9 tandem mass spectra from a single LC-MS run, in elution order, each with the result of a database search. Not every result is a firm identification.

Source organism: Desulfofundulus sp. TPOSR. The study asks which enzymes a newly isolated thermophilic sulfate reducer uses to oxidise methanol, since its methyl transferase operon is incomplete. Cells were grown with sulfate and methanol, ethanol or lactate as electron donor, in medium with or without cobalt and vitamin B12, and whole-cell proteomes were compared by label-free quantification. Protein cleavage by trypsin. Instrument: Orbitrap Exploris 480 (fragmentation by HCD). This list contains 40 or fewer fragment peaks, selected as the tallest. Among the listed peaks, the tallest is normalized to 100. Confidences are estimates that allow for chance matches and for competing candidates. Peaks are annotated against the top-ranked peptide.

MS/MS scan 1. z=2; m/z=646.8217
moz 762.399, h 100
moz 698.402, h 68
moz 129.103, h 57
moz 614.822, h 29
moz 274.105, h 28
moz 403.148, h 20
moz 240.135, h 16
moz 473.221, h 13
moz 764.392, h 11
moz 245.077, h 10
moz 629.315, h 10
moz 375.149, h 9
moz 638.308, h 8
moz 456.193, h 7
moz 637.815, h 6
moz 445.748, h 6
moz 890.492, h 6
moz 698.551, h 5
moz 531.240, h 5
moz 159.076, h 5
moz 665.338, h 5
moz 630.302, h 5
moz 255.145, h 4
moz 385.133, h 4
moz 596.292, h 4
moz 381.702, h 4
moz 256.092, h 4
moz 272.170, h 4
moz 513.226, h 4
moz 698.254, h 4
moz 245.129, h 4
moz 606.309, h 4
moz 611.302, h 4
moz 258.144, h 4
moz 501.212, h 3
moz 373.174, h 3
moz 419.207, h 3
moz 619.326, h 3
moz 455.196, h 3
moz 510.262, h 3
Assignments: y2 (272.170); y3 (419.207); y5 (665.338); y6 (762.399); y6++ (381.702); y7 (890.492); y7++ (445.748); y8++ (510.262); y10++ (596.292); b2 (159.076); b3 (274.105); b4 (403.148); b5 (531.240); y2-NH3 (255.145); y6-CH4SO (698.402); b3-H2O (256.092); b4-H2O (385.133); b5-H2O (513.226); a4 (375.149); p-CH4SO++ (614.822); p-H2O++ (637.815); p-NH3++ (638.308); int EK-H2O (240.135); int DE (245.077); int PF (245.129); int EK (258.144); int DEK (373.174)
Proposed peptide: TGDEKPFVM(ox)PR, high
Monoisotopic mass: 1291.6231 Da
Matched intensity: 74%

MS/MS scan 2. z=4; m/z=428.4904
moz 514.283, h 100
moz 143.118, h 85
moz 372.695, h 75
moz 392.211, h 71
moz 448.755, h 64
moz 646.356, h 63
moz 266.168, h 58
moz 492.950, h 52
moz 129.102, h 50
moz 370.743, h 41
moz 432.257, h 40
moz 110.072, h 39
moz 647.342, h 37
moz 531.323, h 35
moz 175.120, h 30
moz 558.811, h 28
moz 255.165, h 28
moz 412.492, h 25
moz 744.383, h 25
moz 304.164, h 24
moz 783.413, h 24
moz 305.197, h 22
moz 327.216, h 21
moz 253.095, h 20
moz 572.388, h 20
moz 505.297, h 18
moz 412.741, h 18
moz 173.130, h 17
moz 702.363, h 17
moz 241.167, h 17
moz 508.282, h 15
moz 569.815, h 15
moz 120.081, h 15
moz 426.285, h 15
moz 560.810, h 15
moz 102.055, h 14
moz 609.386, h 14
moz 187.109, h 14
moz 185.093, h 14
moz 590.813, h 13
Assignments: y1 (175.120); y2 (304.164); y3 (432.257); y4 (531.323); y4++ (266.168); y5 (646.356); y6 (783.413); y6++ (392.211); y7++ (448.755); y8++ (505.297); y9++ (569.815); y12+++ (514.283); b3 (327.216); b4 (426.285); b6 (702.363); b10++ (590.813); y9-H2O++ (560.810); a2 (143.118); p-CH4SO++++ (412.492); int HD (253.095); imm(E) (102.055); imm(H) (110.072); p-CH4SO++++ M+1 (412.741)
Proposed peptide: GIRVM(ox)ELLHDVKER, high
Monoisotopic mass: 1709.9247 Da
Matched intensity: 63%

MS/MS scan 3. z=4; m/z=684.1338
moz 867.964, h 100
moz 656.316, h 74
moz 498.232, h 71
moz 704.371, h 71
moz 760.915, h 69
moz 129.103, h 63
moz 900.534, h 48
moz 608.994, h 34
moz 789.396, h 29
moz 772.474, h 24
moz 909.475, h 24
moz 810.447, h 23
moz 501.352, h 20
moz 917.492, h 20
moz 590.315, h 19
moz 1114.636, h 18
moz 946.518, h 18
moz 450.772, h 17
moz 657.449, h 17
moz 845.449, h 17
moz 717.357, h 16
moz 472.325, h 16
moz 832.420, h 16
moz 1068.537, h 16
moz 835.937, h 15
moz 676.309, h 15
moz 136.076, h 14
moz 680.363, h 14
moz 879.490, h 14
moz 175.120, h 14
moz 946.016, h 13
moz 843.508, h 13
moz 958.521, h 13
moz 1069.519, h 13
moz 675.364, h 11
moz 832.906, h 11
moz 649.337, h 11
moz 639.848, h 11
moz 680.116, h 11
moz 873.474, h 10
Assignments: y1 (175.120); y4 (501.352); y6 (657.449); y7 (772.474); y8 (843.508); y9 (900.534); y9++ (450.772); y11 (1114.636); b11++ (590.315); b12++ (639.848); b13++ (704.371); b14++ (760.915); b15++ (810.447); b16++ (867.964); b17++ (917.492); b18++ (946.016); b18++ M+1 (946.518)
Proposed peptide: IRPALQRDGGDVELVDVGADGVVKVR, fairly high
Monoisotopic mass: 2732.4933 Da
Matched intensity: 49%
Further peaks fit a co-eluting peptide: RPDGSYIKFDENAAVIIKDDKSPR, 4+, precursor 684.36. Ions: b6 (676.309); y6 (717.357); b7 (789.396); y7 (845.449)

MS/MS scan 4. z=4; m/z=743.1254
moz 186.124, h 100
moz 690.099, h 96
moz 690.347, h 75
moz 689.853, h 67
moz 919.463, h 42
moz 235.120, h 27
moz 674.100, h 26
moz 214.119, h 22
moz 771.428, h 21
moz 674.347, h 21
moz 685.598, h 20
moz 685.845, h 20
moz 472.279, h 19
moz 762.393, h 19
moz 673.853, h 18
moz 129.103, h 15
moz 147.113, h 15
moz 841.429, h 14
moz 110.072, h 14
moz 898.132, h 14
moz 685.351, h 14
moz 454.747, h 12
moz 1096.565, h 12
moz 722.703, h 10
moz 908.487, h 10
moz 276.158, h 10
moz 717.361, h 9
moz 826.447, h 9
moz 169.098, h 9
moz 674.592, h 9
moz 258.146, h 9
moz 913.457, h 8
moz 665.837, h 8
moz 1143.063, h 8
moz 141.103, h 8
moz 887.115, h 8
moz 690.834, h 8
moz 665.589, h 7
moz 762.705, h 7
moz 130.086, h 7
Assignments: y1 (147.113); y2 (276.158); y4 (472.279); y7 (771.428); y8 (908.487); y8++ (454.747); y10 (1096.565); y14++ (762.393); y15++ (826.447); y22+++ (841.429); y23+++ (887.115); y23++++ (665.589); y24+++ (919.463); b2 (214.119); y1-H2O (129.103); y1-NH3 (130.086); y2-H2O (258.146); y12-NH3++ (689.853); a2 (186.124); int PH (235.120); imm(H) (110.072); y23++++ M+1 (665.837)
Proposed peptide: NVPHTGHEWLM(ox)KGAWLSTHGELPVEK, fairly high
Monoisotopic mass: 2968.4654 Da
Matched intensity: 55%

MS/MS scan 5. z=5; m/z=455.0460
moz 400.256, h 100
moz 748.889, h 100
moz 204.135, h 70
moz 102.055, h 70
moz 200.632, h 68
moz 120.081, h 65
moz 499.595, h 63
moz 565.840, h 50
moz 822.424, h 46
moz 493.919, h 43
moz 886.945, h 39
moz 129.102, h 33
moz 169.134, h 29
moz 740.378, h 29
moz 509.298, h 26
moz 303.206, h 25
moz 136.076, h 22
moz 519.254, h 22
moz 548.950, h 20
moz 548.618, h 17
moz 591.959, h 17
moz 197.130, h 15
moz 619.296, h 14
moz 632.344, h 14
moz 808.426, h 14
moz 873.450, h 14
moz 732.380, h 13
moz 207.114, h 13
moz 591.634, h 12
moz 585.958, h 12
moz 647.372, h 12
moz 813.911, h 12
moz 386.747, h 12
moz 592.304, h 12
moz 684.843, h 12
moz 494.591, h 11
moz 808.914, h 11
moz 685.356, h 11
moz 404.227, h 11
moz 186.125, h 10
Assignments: y2 (204.135); y3 (303.206); y4 (400.256); y4++ (200.632); b12++ (748.889); b12+++ (499.595); b13++ (822.424); b13+++ (548.618); b14++ (886.945); b14+++ (591.634); y1-H2O (129.102); y2-H2O (186.125); b12-NH3++ (740.378); b13-NH3++ (813.911); int VP-CO (169.134); int VP (197.130); imm(E) (102.055); imm(F) (120.081); imm(Y) (136.076); b13+++ M+1 (548.950)
Proposed peptide: KVRPYGVYDRFDFEVPVGK, fairly high
Monoisotopic mass: 2270.1848 Da
Matched intensity: 71%

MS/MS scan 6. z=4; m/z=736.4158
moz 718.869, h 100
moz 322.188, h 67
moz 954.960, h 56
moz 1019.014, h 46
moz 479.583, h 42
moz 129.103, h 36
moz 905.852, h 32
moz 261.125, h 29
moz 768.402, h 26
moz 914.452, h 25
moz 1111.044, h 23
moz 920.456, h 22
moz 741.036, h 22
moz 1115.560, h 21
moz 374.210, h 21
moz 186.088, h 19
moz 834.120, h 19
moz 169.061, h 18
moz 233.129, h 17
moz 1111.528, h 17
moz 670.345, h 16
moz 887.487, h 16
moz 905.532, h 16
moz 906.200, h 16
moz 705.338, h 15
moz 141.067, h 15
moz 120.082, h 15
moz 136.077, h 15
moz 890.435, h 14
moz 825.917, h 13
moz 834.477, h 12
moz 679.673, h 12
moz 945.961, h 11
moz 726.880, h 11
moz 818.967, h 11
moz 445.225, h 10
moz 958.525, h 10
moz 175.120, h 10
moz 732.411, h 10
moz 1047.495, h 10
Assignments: y1 (175.120); y15++ (818.967); y16++ (887.487); y18++ (958.525); y25+++ (905.532)
Proposed peptide: PMTITEKILAAHAGLDRVEPGQLINVR, low

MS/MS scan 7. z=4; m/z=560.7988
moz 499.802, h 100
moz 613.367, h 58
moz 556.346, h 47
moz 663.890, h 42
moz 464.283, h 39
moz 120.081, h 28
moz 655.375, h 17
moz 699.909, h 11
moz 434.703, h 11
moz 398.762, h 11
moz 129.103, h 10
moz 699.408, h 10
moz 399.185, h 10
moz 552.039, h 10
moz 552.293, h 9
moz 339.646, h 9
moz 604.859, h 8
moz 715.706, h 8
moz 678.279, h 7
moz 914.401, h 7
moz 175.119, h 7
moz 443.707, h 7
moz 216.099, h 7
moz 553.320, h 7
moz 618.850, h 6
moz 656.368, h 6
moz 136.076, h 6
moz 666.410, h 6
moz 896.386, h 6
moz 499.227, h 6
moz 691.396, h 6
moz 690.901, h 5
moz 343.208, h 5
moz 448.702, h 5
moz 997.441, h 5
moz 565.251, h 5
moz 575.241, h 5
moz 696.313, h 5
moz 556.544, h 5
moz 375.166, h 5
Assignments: y1 (175.119); y3 (343.208); y7++ (398.762); y8++ (464.283); y9++ (499.802); y10++ (556.346); y11++ (613.367); y12++ (663.890); y13++ (699.408); b8 (914.401); b10++ (565.251); y5-NH3 (553.320); y6-NH3 (666.410); y12-NH3++ (655.375); y13-NH3++ (690.901); b6-H2O++ (339.646); b8-H2O (896.386); b8-H2O++ (448.702); b9-H2O (997.441); b9-H2O++ (499.227); p-NH3++++ (556.544); int TN (216.099); imm(F) (120.081); y13++ M+1 (699.909)
Proposed peptide: EKEHGDFATNLAMLLARPAR, fairly high
Monoisotopic mass: 2239.1532 Da
Matched intensity: 79%

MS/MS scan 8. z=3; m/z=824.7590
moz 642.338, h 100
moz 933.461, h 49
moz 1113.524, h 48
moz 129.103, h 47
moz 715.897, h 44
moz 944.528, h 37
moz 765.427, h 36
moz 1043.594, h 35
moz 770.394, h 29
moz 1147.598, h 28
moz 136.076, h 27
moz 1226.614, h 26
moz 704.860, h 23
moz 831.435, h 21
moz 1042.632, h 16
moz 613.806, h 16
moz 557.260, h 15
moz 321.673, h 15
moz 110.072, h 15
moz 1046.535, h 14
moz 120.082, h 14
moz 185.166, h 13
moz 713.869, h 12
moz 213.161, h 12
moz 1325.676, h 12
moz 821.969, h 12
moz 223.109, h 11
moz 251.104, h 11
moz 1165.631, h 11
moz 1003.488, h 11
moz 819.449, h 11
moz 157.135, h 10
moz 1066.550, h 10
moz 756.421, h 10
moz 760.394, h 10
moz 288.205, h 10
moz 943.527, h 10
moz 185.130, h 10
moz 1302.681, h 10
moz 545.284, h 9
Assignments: y4 (545.284); y5 (642.338); y5++ (321.673); y6 (770.394); y7 (933.461); y8 (1046.535); y9 (1147.598); b11 (1113.524); b11++ (557.260); b12 (1226.614); b12++ (613.806); b13 (1325.676); b14++ (713.869); b14-H2O++ (704.860); int IV-CO (185.166); int IV (213.161); imm(Y) (136.076)
Proposed peptide: AAETRPISDGDIVTLYQPPWSR, fairly high
Monoisotopic mass: 2471.2445 Da
Matched intensity: 52%

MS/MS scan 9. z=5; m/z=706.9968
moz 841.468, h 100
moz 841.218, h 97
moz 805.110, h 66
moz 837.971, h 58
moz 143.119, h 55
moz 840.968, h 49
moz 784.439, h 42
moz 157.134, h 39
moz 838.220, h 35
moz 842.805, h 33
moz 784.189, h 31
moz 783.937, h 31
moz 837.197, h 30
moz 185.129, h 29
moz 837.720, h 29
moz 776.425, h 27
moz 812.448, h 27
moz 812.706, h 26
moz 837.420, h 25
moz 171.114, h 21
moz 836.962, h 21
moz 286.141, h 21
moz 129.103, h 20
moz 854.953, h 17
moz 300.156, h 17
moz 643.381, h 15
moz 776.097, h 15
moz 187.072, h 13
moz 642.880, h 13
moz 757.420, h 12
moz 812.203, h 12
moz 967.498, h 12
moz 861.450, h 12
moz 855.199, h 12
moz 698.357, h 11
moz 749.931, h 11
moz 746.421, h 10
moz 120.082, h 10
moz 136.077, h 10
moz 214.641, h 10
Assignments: y3++ (214.641); y11++ (642.880); b2 (171.114); b3 (286.141); b8 (757.420); a2 (143.119); imm(Y) (136.077); y11++ M+1 (643.381)
Proposed peptide: AVDLGSITREEIKKTNNYTLYALLPLADRPR, low